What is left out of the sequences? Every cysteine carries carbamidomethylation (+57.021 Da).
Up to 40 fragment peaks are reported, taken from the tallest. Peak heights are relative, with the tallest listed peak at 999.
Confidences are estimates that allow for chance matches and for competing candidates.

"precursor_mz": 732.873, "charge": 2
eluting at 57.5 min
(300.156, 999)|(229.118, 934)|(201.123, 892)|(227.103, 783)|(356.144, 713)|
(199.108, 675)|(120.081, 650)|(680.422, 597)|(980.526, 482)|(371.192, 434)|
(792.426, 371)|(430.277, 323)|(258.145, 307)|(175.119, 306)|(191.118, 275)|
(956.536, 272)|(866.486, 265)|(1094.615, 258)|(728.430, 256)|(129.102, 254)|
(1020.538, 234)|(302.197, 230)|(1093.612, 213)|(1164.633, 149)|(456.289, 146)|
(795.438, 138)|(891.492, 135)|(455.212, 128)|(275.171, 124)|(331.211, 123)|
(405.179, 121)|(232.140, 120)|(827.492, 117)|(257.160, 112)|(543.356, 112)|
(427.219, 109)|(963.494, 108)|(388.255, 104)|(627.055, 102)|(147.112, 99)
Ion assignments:
- 147.112: y_1 +K
- 275.171: y_2 +Q
- 388.255: y_3 +L
- 792.426: y_7
- 891.492: y_8 +V
- 1020.538: y_9 +E
- 129.102: y_1-H2O
- 257.160: y_2-H2O
- 258.145: y_2-NH3
- 728.430: y_7-CH4SO
- 827.492: y_8-CH4SO
- 956.536: y_9-CH4SO
- 191.118: a_2
- 120.081: imm(F)
Proposed peptides:
#1 FAPEEVSAM(ox)VLQK 99%
PTMs: oxidation on M9; Molecular formula: C65H105N15O21S; Calculated monoisotopic mass: 1463.7330 Da; Matched intensity: 26%; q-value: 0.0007; Protein's organism: Phaeodactylum tricornutum; Precursor neutral mass: 1463.731 Da
Likely interfering peptide: DLAALNADHIVVGR [z=2] - y_1 175.119, b_2 229.118, y_2 232.140, b_3 300.156, y_3 331.211, b_4 371.192, y_4 430.277, y_5 543.356, y_6 680.422, y_8 866.486, y_9 980.526, y_10 1093.612

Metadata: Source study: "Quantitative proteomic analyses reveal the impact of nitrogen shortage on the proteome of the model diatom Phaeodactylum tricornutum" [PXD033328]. The sample comes from Phaeodactylum tricornutum. The sample: strain: Pt1 CCMP2561; material: cells; time: 7 days. The peptides result from digestion with trypsin. The spectra come from Q Exactive HF, and fragmentation was by HCD.